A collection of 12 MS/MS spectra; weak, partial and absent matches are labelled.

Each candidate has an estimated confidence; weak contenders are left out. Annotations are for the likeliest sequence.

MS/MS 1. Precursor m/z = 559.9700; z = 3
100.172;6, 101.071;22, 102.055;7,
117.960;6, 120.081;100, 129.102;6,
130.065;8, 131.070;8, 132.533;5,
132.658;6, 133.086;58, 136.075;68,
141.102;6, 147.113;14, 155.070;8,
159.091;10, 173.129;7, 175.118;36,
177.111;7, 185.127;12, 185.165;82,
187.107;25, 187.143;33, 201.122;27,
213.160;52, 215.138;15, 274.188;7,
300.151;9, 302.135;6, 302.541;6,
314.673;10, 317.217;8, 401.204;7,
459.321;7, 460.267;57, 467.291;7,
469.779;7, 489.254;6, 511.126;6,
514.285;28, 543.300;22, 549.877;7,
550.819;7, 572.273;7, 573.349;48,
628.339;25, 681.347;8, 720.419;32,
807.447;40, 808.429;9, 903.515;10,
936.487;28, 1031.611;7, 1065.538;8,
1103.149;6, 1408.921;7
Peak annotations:
  120.081 Imm-F
  185.165 a2
  460.267 y3
  213.160 b2
  573.349 y4
  807.447 y6
  175.118 y1
  720.419 y5
  514.285 b5
  936.487 y7
  187.107 int(VS)
  101.071 Imm-Q
  159.091 Imm-W
  274.188 y2
  102.055 Imm-E
  401.204 int(VSDV)
  302.135 int(VSD)
Candidates: {"VIVSDVQESFIWVR as its M+1 isotope": "tentative", "VIVSDVQ(+0.98)ESFIWVR": "doubtful"}
A deamidated peptide is hard to tell from a heavier isotope of the unmodified one.

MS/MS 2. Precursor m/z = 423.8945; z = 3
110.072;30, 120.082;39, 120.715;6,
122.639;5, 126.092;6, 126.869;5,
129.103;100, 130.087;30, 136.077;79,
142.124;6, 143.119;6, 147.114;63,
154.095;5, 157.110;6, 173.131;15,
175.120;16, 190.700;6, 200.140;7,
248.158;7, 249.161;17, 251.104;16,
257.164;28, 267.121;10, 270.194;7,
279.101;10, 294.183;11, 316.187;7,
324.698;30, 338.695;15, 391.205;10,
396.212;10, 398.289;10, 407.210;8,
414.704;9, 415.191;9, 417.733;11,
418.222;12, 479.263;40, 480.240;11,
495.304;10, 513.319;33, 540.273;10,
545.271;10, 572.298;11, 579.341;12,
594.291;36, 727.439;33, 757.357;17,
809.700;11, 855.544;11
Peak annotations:
  129.103 y1-H2O
  136.077 Imm-Y
  147.114 y1
  479.263 y4
  120.082 Imm-F
  594.291 y5
  513.319 b4
  130.087 y1-NH3
  257.164 b4(2+)
  757.357 y6
  251.104 int(DY-CO)
  338.695 b5(2+)
  418.222 parent-NH3(3+)
  294.183 y2
  480.240 b8-NH3(2+)
  495.304 b4-H2O
  396.212 b6(2+)
  398.289 b3
  391.205 y3-NH3
  279.101 int(DY)
  270.194 b2
  248.158 b4-H2O(2+)
Candidates: {"RIKDYDANFK": "confident"}

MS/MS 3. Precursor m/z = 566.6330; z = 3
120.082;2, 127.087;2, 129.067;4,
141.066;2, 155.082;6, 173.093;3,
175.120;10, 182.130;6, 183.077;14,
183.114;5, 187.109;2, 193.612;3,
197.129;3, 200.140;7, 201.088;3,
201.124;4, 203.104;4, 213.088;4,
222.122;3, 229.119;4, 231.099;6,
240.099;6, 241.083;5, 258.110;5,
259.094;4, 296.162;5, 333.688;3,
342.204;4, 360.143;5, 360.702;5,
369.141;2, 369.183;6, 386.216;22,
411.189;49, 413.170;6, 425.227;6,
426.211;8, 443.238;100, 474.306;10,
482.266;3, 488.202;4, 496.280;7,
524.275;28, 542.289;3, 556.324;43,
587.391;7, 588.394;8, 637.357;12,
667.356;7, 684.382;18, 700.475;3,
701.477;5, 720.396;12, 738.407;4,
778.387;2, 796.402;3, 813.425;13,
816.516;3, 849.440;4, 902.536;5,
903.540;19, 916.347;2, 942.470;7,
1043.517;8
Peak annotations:
  443.238 y4
  411.189 b4-H2O
  556.324 y5
  524.275 b5-H2O
  386.216 y3
  684.382 y6
  183.077 b2-H2O
  813.425 y7
  637.357 b6-H2O
  175.120 y1
  426.211 y4-NH3
  1043.517 y9
  667.356 y6-NH3
  942.470 y8
  231.099 int(TE)
  155.082 int(GP)
  240.099 int(EQ-H2O)
  425.227 y4-H2O
  360.143 int(TEE)
  296.162 b3-H2O
  258.110 int(EQ)
  241.083 int(EE-H2O)
  229.119 int(LD)
  738.407 b7-H2O
  342.204 int(LDL)
  213.088 int(TE-H2O)
  201.124 int(LD-CO)
  203.104 int(TE-CO)
  259.094 int(EE)
  849.440 parent(2+)
  488.202 int(TEEQ)
  201.088 b2
  173.093 a2
  193.612 y3(2+)
  542.289 b5
  222.122 y4(2+)
  796.402 y7-NH3
  127.087 int(GP-CO)
Candidates: {"(+42.01)-SALDLLTEEQIGPNR": "confident"}

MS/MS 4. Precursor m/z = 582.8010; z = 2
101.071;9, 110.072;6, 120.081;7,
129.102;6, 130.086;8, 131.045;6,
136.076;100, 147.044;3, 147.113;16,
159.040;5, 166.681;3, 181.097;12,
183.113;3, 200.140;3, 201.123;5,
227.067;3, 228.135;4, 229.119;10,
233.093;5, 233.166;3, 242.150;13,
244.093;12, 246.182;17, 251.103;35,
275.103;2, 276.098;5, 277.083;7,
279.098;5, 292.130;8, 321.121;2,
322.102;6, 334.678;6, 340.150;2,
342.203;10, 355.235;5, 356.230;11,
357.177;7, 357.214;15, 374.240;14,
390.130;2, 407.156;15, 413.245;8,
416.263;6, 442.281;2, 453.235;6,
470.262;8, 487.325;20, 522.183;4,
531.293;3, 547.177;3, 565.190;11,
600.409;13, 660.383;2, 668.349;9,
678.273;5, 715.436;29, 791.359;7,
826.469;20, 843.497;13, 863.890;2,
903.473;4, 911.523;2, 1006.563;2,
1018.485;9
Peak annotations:
  136.076 Imm-Y
  715.436 y6
  826.469 y7-NH3
  487.325 y4
  246.182 y2
  147.113 y1
  357.214 y3-NH3
  407.156 int(YQD)
  374.240 y3
  242.150 int(LQ)
  843.497 y7
  600.409 y5
  244.093 int(QD)
  356.230 y3-H2O
  565.190 b4
  342.203 int(DLL)
  229.119 int(DL)
  101.071 Imm-Q
  1018.485 b8
  470.262 int(QDLL)
  130.086 y1-NH3
  413.245 y7-H2O(2+)
  292.130 int(YQ)
  357.177 int(QDL)
  791.359 b6
  129.102 y1-H2O
  131.045 a1
  322.102 b2
  159.040 b1
  355.235 int(LLQ)
  678.273 b5
  201.123 int(DL-CO)
  228.135 int(QV)
  547.177 b4-H2O
  200.140 int(QV-CO)
  1006.563 y8
Candidates: {"(+43.01)-DYQDLLQVK": "confident"}

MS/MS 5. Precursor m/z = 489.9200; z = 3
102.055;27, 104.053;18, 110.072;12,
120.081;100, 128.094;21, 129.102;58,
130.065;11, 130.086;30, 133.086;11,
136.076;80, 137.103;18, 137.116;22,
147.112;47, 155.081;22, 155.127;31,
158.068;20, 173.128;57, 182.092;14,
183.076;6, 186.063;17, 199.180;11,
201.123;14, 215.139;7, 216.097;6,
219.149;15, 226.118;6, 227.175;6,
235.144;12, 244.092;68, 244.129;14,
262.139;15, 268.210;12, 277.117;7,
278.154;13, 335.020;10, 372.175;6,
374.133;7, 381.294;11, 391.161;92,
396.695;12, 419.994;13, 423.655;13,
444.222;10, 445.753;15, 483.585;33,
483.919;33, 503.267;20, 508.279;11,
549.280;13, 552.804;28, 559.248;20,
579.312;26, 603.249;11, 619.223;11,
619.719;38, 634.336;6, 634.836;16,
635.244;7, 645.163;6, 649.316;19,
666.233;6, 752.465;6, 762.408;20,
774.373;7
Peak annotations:
  136.076 Imm-Y
  129.102 y1-H2O
  147.112 y1
  483.919 parent-NH3(3+)
  483.585 parent-H2O(3+)
  130.086 y1-NH3
  552.804 y9(2+)
  102.055 Imm-E
  503.267 y8(2+)
  762.408 y6
  559.248 b5-H2O
  649.316 y5
  104.053 Imm-M
  634.836 y10(2+) iso1
  445.753 y7(2+)
  182.092 b2-H2O
  278.154 y2
  444.222 b4-H2O
  183.076 b2-NH3
  634.336 y10(2+)
  372.175 int(LEE)
Candidates: {"QAYVDKLEELMK as its M+1 isotope": "fairly confident", "Q(+0.98)AYVDKLEELMK": "doubtful"}
A deamidated peptide is hard to tell from a heavier isotope of the unmodified one.

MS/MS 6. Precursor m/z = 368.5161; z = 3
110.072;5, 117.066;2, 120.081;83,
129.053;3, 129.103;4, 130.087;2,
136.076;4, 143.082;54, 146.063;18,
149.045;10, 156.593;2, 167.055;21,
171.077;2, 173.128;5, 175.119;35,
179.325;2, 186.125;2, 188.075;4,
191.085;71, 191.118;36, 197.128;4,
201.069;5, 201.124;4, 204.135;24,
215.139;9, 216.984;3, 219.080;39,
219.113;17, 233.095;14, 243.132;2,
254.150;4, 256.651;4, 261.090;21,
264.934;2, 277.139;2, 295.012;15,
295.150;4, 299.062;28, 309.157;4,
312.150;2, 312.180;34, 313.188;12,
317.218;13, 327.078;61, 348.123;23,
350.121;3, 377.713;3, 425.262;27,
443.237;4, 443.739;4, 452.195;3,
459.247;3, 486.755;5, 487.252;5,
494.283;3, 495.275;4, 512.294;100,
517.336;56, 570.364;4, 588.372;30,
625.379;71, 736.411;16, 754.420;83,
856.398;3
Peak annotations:
  512.294 y4
  754.420 y6
  625.379 y5
  191.085 a2
  219.080 b2
  175.119 y1
  312.180 y2
  425.262 y3
  348.123 int(SME)
  261.090 int(ME)
  736.411 y6-H2O
  233.095 int(ME-CO)
  215.139 int(EI-CO)
  487.252 y8(2+) iso1
  173.128 int(IS-CO)
  486.755 y8(2+)
  201.069 b2-H2O
  110.072 Imm-H
  443.739 y7(2+) iso1
  201.124 int(IS)
  443.237 y7(2+)
  295.150 y2-NH3
  256.651 y4(2+)
  494.283 y4-H2O
  377.713 y6(2+)
  350.121 b3
  156.593 y2(2+)
  243.132 int(EI)
Candidates: {"MSMEISIHR": "confident"}

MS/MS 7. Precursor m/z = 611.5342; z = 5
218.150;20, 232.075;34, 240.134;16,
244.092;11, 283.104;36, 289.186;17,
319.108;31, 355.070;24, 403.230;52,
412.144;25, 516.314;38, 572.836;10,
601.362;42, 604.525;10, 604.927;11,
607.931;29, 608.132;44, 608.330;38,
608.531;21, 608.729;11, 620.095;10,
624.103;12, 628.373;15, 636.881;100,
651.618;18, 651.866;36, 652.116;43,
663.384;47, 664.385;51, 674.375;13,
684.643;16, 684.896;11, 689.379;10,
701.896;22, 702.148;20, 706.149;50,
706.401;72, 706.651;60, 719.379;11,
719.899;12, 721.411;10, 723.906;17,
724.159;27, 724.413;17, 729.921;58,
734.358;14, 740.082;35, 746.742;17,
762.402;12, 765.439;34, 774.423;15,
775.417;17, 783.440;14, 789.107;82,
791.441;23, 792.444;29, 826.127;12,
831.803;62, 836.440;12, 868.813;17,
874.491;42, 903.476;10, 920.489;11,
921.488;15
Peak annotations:
  636.881 y11(2+)
  789.107 y20(3+)
  831.803 y21(3+)
  729.921 y12(2+)
  608.132 parent-NH3(5+) iso1
  601.362 y10(2+)
  874.491 y22(3+)
  608.330 parent-NH3(5+) iso2
  516.314 y8(2+)
  740.082 y19(3+)
  232.075 b2
  765.439 y13(2+)
  319.108 b3
  607.931 parent-NH3(5+)
  608.531 parent-NH3(5+) iso3
  628.373 y11-NH3(2+)
  721.411 y12-NH3(2+)
Candidates: {"C(+57.02)ASLQKFGERAFKAWAVARLSQRFPK as its M+1 isotope": "fairly confident"}

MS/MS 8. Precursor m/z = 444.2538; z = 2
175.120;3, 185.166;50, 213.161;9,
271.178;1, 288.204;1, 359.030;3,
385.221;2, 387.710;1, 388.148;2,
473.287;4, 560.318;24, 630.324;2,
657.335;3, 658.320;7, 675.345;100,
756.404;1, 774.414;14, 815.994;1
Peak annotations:
  675.345 y6
  185.166 a2
  560.318 y5
  774.414 y7
  213.161 b2
  658.320 y6-NH3
  473.287 y4
  657.335 y6-H2O
  175.120 y1
  388.148 int(N(+0.98)SAN)
  385.221 y3-NH3
  387.710 y7(2+)
  271.178 y2-NH3
  288.204 y2
  756.404 y7-H2O
Candidates: {"LVN(+0.98)SANIR": "confident"}

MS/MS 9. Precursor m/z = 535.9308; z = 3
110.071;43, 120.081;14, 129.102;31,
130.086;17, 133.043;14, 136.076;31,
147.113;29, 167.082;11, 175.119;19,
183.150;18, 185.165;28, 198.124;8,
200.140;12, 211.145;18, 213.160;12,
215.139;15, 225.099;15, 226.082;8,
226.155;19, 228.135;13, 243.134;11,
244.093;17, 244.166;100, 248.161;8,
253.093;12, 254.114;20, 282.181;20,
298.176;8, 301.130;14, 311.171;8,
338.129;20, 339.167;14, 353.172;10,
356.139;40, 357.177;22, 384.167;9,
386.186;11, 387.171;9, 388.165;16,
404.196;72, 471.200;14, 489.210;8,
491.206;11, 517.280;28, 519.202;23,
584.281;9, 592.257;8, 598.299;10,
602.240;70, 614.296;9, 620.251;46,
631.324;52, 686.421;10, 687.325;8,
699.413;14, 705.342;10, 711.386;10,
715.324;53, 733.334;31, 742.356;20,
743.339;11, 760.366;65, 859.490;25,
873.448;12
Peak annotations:
  244.166 y2
  404.196 y3
  602.240 b5-H2O
  760.366 y6
  715.324 b6-H2O
  631.324 y5
  620.251 b5
  110.071 Imm-H
  356.139 b3
  129.102 y1-H2O
  136.076 Imm-Y
  733.334 b6
  147.113 y1
  517.280 y4
  519.202 b4
  357.177 int(IEN)
  338.129 b3-H2O
  742.356 y6-H2O
  226.155 y2-H2O
  130.086 y1-NH3
  244.093 int(EN)
  388.165 int(SHY)
  215.139 int(TI)
  225.099 int(SH)
  339.167 int(IEN-H2O)
  133.043 Imm-C(cam)
  301.130 int(HY)
  228.135 int(NI)
  200.140 int(NI-CO)
  873.448 y7
  386.186 y3-H2O
  491.206 a4
  243.134 int(IE)
  743.339 y6-NH3
  705.342 a6
  387.171 y3-NH3
  614.296 y5-NH3
  592.257 a5
  226.082 int(EN-H2O)
  489.210 int(SHYT)
Candidates: {"MSHYTIIENIC(+57.02)PK": "confident"}

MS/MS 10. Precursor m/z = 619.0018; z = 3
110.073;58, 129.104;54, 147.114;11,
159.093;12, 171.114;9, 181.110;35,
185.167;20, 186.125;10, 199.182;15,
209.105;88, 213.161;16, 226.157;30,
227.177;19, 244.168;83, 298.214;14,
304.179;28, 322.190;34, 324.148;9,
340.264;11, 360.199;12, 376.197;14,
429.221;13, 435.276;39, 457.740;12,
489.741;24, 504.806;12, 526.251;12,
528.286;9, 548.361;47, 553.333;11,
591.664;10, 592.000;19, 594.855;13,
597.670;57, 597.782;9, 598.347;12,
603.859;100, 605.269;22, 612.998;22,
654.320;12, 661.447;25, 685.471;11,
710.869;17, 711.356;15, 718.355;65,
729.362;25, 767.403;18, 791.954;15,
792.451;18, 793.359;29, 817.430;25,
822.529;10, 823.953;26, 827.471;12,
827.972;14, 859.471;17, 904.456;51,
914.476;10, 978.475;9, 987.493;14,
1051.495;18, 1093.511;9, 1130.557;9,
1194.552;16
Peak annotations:
  209.105 b2
  244.168 y2
  110.073 Imm-H
  597.670 parent-CH4SO(3+)
  129.104 y1-H2O
  548.361 b5
  435.276 b4
  181.110 a2
  322.190 b3
  226.157 y2-H2O
  793.359 y8
  304.179 b3-H2O
  823.953 y16(2+)
  661.447 b6
  729.362 y8-CH4SO
  489.741 y10(2+)
  612.998 parent-H2O(3+)
  227.177 int(II)
  792.451 y16-CH4SO(2+) iso1
  767.403 y15(2+)
  859.471 y17(2+)
  710.869 y14(2+)
  1194.552 y12
  791.954 y16-CH4SO(2+)
  199.182 int(II-CO)
  298.214 int(AII)
  827.972 y17-CH4SO(2+) iso1
  654.320 y13(2+)
  457.740 y10-CH4SO(2+)
  827.471 y17-CH4SO(2+)
  147.114 y1
  340.264 int(IIL)
  186.125 int(GK)
  914.476 y10-CH4SO
  528.286 y6-CH4SO
  978.475 y10
  597.782 y12(2+)
  1130.557 y12-CH4SO
  1093.511 y11
Candidates: {"HAIILLTDGKSNM(+15.99)GGSPK": "confident"}

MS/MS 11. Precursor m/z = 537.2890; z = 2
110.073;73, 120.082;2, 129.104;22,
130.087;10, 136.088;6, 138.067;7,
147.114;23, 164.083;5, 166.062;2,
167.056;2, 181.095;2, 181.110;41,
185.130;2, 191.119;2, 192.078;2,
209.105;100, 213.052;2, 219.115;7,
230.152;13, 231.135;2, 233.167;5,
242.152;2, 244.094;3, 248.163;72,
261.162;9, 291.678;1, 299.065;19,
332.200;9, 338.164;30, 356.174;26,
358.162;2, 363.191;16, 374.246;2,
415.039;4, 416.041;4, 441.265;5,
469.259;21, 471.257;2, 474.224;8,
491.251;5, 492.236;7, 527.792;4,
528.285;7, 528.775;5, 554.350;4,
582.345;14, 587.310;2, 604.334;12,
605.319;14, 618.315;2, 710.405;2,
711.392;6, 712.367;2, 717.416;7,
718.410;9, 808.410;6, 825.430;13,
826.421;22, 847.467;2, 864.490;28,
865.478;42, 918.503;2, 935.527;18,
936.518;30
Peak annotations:
  209.105 b2
  110.073 Imm-H
  248.163 y2
  865.478 y7
  181.110 a2
  936.518 y8
  338.164 b3-H2O
  356.174 b3
  147.114 y1
  826.421 b7
  129.104 y1-H2O
  469.259 b4
  363.191 y3
  582.345 b5
  605.319 y5
  230.152 y2-H2O
  130.087 y1-NH3
  261.162 int(FI)
  332.200 int(AFI)
  718.410 y6
  474.224 y4-H2O
  219.115 int(AF)
  528.285 parent-H2O(2+)
  492.236 y4
  808.410 b7-H2O
  711.392 b6
  528.775 parent-NH3(2+)
  233.167 int(FI-CO)
  441.265 a4
  554.350 a5
  374.246 int(FIL)
  847.467 y7-H2O
  587.310 y5-H2O
  918.503 y8-H2O
  191.119 int(AF-CO)
  358.162 int(LQ(+0.98)D)
  231.135 y2-NH3
  120.082 Imm-F
  291.678 b5(2+)
Candidates: {"HAFILQ(+0.98)DTK": "fairly confident"}

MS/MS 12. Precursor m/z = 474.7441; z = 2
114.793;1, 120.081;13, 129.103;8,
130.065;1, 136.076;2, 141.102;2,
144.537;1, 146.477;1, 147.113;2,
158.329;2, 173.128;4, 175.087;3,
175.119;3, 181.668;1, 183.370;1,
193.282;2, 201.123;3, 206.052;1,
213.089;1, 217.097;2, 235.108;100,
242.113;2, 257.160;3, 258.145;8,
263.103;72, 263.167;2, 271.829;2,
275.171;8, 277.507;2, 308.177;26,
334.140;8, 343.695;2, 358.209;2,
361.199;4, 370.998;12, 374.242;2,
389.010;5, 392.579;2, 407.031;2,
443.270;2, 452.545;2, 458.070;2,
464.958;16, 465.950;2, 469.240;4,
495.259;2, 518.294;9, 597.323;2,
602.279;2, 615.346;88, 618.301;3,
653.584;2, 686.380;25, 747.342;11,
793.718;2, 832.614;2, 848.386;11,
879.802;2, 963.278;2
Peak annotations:
  235.108 a2
  615.346 y6
  263.103 b2
  308.177 y6(2+)
  686.380 y7
  120.081 Imm-F
  518.294 y5
  334.140 b3
  258.145 y2-NH3
  129.103 y1-H2O
  275.171 y2
  469.240 int(PGSVQ)
  257.160 y2-H2O
  374.242 y3
  343.695 y7(2+)
  147.113 y1
  242.113 int(PGS)
Candidates: {"DFAPGSVQK": "confident"}

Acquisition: The specimen is from Homo sapiens. Digested with trypsin. Tandem mass spectra were obtained by HCD.